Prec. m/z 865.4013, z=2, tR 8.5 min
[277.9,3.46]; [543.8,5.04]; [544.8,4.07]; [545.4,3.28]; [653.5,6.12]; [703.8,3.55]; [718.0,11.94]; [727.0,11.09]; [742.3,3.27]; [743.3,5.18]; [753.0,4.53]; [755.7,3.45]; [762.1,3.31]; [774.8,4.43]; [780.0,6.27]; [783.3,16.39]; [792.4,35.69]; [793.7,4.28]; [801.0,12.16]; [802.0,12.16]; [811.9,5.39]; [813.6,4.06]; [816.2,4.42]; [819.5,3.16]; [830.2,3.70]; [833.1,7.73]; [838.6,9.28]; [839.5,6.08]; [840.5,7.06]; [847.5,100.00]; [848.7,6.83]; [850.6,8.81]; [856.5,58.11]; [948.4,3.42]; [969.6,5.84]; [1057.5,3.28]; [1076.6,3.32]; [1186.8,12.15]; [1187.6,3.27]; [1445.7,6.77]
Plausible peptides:
- EREEEFKTHHEMK (0.99)
Modified residues: none | Molecular formula: C73H112N22O25S | Mass error: -0.5 ppm | Matched intensity: 40% | Bonds covered: 5 of 12 | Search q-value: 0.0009 | From protein: Bcl-2-associated transcription factor 1 (BCLAF1, Q9NYF8) | Stretches of unproven order: R2-E5, F6-K7, T8-E11
Peaks accounted for:
277.9: y(2)+
1057.5: y(8)+
801.0: y(12)++
948.4: b(7)+
727.0: b(11)++
792.4: b(12)++
718.0: b(11)-H2O++
783.3: b(12)-H2O++
1186.8: y(9)+ or b(9)+
856.5: p-H2O++

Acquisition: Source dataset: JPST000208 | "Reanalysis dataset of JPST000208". Source species: Homo sapiens. SILAC-labelled cell lysates (SW480 light, SW620 heavy) mixed, digested, separated by strong cation exchange fractionation followed by reversed-phase nanoLC-MS/MS with CID on an LTQ Orbitrap Velos. Sample details: material: cultured cells; health: colorectal cancer; mixed cell lines: SW480 (non-metastatic) and SW620 (metastatic). enzyme=trypsin. Acquired on LTQ Orbitrap Velos. Fragments were measured at unit resolution, so match them within 0.5 m/z.